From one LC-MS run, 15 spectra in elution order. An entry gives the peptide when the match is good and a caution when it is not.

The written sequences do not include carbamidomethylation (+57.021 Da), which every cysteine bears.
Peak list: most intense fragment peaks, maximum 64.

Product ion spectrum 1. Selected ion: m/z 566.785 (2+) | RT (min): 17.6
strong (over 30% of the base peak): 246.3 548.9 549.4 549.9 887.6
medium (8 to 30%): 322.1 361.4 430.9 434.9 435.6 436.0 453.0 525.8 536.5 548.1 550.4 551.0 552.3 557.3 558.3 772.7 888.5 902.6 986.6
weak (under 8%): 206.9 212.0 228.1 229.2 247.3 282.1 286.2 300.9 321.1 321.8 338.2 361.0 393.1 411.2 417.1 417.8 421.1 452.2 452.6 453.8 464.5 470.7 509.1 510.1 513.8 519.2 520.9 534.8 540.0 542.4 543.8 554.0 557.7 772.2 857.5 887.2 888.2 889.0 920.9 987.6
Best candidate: AIDRGSGDDVK
Reliability: very likely, 95%
Explained intensity: 22% | Precursor neutral mass: 1131.555 Da
Interpreted peaks:
y2	246.3
y3	361.4
b9	887.6
b10	986.6
b10 isotope	987.6

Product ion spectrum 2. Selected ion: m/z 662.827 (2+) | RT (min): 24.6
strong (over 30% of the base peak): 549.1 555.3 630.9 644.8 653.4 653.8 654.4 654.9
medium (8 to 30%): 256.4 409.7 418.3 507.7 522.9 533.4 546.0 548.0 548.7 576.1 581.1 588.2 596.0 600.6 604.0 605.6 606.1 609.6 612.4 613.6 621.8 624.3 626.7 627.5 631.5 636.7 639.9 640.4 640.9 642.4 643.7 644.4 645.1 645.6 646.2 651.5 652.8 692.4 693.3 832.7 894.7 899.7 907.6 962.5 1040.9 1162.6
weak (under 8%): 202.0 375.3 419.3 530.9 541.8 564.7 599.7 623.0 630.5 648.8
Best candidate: NTM[Oxidation]DSVKDTLGK
Reliability: near certain, 99%
Explained intensity: 21% | Precursor neutral mass: 1323.639 Da
Interpreted peaks:
y4	418.3
y5	533.4
y10++	555.3
y11++	606.1
y6-NH3	644.4
b6-H2O	646.2
parent-H2O++	653.8
b8	907.6
y9	962.5

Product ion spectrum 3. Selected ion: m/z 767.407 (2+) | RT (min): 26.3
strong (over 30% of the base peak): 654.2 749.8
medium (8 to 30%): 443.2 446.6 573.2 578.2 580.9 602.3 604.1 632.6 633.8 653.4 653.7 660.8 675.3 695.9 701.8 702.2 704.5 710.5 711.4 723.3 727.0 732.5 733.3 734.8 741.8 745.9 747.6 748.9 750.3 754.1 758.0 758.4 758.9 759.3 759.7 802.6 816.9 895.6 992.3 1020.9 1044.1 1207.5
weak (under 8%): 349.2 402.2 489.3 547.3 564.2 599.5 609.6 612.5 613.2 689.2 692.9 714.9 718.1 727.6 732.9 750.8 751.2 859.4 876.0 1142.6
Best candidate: TKIVCTVGPSTNTR
Reliability: very likely, 90%
Explained intensity: 10% | Precursor neutral mass: 1532.799 Da
Interpreted peaks:
y5	578.2
b5	602.3
y6	675.3
y7	732.5
parent-H2O++	758.4
b7	802.6
b8	859.4

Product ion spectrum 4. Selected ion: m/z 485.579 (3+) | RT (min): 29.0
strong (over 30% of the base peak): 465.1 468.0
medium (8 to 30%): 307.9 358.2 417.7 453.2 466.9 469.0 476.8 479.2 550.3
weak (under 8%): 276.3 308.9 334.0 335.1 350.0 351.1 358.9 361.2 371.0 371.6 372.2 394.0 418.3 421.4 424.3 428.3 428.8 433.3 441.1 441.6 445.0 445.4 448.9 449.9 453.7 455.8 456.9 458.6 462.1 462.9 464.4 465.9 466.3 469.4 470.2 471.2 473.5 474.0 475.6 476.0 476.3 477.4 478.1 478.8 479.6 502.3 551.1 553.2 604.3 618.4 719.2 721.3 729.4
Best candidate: CHGVPVALASNSSR
Reliability: very likely, 90%
Explained intensity: 9% | Precursor neutral mass: 1453.715 Da
Interpreted peaks:
b8++	417.7
b9++ or y9++	453.2
y5	550.3
b7	721.3

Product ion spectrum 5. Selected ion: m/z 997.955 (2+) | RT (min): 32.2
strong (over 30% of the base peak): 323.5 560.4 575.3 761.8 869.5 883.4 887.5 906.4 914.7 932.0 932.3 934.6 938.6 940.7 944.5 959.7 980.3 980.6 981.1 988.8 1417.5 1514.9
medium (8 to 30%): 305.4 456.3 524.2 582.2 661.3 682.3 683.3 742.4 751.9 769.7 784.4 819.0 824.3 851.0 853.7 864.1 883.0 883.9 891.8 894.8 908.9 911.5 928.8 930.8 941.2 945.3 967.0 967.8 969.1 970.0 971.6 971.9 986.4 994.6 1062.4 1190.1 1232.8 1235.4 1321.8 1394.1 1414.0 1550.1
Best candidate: IMNDKDEESKMVMPGDR
Reliability: very likely, 90%
Explained intensity: 12% | Precursor neutral mass: 1993.895 Da
Interpreted peaks:
b4-H2O	456.3
y5	575.3
b11++	661.3
y13++	761.8
y14++	819.0
parent-H2O++	988.8
b9	1062.4

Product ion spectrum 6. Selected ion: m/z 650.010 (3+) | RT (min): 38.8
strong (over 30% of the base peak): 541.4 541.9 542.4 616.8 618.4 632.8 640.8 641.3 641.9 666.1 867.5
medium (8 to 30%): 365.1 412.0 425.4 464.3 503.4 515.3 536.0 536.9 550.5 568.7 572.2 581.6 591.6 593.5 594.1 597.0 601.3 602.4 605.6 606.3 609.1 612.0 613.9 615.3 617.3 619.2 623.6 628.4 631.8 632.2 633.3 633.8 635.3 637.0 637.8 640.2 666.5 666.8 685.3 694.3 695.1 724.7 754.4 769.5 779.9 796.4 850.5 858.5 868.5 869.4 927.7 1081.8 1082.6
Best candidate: CLHQQSLPGPLVGGNVGSK
Reliability: near certain, 99%
Explained intensity: 33% | Precursor neutral mass: 1947.008 Da
Interpreted peaks:
y10++	464.3
y12++	541.4
b11++	616.8
y7	618.4
y7 isotope	619.2
y14++	641.3
b12++	666.1
b13++	694.3
b6	754.4
y16++	769.5
b15++	779.9
b7	867.5
b7 isotope	868.5
y10	927.7

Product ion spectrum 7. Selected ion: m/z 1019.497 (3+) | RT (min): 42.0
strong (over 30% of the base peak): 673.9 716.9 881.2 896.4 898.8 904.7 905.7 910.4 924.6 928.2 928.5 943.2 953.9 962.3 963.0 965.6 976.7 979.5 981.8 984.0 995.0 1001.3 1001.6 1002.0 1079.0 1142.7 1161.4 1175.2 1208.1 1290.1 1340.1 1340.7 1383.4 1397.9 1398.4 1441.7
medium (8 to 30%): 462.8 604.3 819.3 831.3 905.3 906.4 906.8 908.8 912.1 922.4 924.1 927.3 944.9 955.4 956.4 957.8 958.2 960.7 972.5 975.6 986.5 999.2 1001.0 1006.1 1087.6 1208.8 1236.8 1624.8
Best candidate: YVDTYNQGSSSMYQSPPVQSSKPPIPAK
Reliability: very likely, 90%
Explained intensity: 20% | Precursor neutral mass: 3055.469 Da
Interpreted peaks:
y9++	462.8
y6-H2O	604.3
y14++	716.9
b16++	905.3
y9	924.6
y17++	928.2
b17++	953.9
y19-H2O++	1006.1
y23++	1208.1
y24++	1290.1
y25++	1340.1
y26++	1397.9
b14	1624.8

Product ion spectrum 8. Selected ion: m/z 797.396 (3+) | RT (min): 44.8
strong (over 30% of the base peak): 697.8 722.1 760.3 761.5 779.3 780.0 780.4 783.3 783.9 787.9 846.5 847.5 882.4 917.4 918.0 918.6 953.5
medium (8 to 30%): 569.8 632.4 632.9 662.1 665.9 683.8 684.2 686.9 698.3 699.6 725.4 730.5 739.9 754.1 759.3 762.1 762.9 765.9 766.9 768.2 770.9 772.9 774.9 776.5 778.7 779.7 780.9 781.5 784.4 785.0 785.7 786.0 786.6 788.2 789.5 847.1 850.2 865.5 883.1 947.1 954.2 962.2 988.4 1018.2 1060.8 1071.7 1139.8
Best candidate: KLQIYDSVASQLPCASHEESK
Reliability: very likely, 90%
Explained intensity: 3% | Precursor neutral mass: 2389.166 Da
Interpreted peaks:
y12++	686.9
y13++ or b13++	722.1

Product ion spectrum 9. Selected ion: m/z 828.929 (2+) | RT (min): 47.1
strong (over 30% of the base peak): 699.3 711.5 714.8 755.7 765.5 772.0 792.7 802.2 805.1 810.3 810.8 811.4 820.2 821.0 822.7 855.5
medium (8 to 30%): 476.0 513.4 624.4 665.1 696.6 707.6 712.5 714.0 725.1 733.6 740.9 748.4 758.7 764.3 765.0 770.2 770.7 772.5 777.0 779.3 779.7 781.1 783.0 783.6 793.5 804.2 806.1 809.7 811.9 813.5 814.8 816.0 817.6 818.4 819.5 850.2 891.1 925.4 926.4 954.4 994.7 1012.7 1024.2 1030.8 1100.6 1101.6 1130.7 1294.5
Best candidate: KAEDLAGNFWQHLK
Reliability: very likely, 90%
Explained intensity: 14% | Precursor neutral mass: 1655.843 Da
Interpreted peaks:
y11++	665.1
b12++	699.3
y5	711.5
y13++	765.0
parent-H2O++	820.2
y9	1100.6
y9 isotope	1101.6

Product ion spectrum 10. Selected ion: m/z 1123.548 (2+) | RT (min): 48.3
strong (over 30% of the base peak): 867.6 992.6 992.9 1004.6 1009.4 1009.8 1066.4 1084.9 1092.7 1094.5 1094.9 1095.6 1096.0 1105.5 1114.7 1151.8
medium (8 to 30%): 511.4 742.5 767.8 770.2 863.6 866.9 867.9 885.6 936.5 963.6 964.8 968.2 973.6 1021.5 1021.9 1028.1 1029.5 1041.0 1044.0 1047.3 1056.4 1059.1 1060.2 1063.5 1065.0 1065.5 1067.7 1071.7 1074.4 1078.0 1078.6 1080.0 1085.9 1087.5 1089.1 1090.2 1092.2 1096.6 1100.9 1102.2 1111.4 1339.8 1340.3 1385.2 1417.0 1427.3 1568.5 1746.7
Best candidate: VYLTTTVEEDLDTRGGGYEK
Reliability: very likely, 90%
Explained intensity: 19% | Precursor neutral mass: 2245.081 Da
Interpreted peaks:
y8	867.6
y16++	885.6
y18++	992.9
y19++	1074.4
y10-NH3	1078.6
y10	1095.6
parent-H2O++	1114.7
b10	1151.8
y12	1339.8

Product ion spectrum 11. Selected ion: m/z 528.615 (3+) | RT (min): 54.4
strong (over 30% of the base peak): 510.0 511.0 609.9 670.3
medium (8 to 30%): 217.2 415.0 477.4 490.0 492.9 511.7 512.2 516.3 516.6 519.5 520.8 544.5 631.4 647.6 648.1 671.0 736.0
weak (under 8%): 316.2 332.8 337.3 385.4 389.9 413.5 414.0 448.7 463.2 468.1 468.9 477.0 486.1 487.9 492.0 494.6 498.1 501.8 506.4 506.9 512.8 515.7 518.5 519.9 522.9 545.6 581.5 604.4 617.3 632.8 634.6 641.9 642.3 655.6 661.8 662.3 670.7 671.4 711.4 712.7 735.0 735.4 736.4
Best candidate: LMNKDFGFSGILGGK
Reliability: near certain, 99%
Explained intensity: 17% | Precursor neutral mass: 1582.823 Da
Interpreted peaks:
a2	217.2
b8++	477.4
b9++	520.8
y6	544.5
y6 isotope	545.6
y7	631.4
y13++	670.3
y14++	736.0

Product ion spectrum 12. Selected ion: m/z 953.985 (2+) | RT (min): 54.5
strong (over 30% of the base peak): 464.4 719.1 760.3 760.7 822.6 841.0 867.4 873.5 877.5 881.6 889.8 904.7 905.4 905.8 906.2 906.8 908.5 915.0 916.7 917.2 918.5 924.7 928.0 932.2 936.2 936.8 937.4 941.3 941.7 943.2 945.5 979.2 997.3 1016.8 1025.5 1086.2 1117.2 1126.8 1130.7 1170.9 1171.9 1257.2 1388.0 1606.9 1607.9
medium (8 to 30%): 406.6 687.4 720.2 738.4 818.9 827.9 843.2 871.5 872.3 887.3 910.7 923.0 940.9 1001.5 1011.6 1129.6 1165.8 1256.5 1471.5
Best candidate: ASNTFSEPLSLPQAYPGK
Reliability: very likely, 90%
Explained intensity: 17% | Precursor neutral mass: 1905.955 Da
Interpreted peaks:
y4	464.4
y7	760.7
y8	873.5
parent-H2O++	945.5
b11-H2O	1129.6
y11	1170.9
b15	1606.9
b15 isotope	1607.9

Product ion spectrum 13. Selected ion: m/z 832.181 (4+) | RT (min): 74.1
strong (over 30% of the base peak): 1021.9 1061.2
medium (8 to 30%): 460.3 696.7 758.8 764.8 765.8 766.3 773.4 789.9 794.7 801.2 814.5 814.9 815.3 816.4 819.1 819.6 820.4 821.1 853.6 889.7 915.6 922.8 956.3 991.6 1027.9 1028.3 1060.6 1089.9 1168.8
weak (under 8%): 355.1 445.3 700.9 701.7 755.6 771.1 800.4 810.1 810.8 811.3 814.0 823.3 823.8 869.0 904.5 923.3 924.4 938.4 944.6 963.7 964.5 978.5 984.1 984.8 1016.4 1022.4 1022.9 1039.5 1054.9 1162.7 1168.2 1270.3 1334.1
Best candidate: NSLKESSASSPELATEESISEFLTQVTTLVK
Reliability: very likely, 90%
Explained intensity: 13% | Precursor neutral mass: 3324.695 Da
Interpreted peaks:
y8++	445.3
y4	460.3
b8-NH3	800.4
y8	889.7
b9	904.5
b18-H2O++	915.6
b10	991.6
a11	1060.6
b22++	1162.7
y21++	1168.2

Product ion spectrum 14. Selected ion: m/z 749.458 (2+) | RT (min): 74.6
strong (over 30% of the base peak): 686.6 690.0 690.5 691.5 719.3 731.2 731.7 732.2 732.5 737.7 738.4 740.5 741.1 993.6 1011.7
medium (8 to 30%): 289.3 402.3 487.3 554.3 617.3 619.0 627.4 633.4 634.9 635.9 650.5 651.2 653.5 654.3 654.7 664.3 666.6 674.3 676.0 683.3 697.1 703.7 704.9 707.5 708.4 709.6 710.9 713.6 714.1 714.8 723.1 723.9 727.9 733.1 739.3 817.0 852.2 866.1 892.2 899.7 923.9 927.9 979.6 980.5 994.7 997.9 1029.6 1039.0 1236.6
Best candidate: LIFIPINNIIVGAT
Reliability: toss-up, 60%
Precursor neutral mass: 1496.901 Da
Interpreted peaks:
b4	487.3
parent-H2O++	740.5
y10	1011.7

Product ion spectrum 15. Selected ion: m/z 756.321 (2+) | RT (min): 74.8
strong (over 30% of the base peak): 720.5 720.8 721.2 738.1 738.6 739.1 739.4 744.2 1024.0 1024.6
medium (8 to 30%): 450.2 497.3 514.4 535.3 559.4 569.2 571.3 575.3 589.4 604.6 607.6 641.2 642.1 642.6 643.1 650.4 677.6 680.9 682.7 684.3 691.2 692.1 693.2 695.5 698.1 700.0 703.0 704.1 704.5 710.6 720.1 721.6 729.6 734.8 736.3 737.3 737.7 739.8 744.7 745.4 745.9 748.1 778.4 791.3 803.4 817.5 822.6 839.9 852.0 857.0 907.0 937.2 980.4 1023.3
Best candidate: SDQSNYLEFDFF
Reliability: very likely, 90%
Explained intensity: 8% | Precursor neutral mass: 1510.627 Da
Interpreted peaks:
b5-H2O	514.4
y4	575.3
b6	695.5
y5	704.5
y6	817.5
y7	980.4

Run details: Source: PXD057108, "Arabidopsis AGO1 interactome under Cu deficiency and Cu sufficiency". Taxon: Arabidopsis thaliana. The study searches for proteins interacting with ARGONAUTE 1 (AGO1) in Arabidopsis seedlings grown under copper deficiency or copper sufficiency. Twin-Strep-tagged AGO1 complexes from independent transgenic lines were affinity purified and identified by tandem MS, with a TST-GFP line as a control for nonspecific binding. Seedlings grown 12 days on Cu-sufficient or Cu-deficient plates; TST-AGO1 complexes purified on Strep-Tactin XT; short SDS-PAGE, in-gel trypsin digestion, C18 desalting; nanoLC C18 60 min gradient, Orbitrap Fusion positive DDA Top50 with CID ion-trap MS/MS. The sample: strain: Col-0; material: seedlings; time: 12 days growth; extract: Strep-Tactin affinity purification of TST-AGO1 complexes. The protein sample was treated with trypsin for digestion. Spectra were acquired by CID fragmentation; the instrument was Orbitrap Fusion. Fragment masses are of low resolution, good to about 0.5 m/z.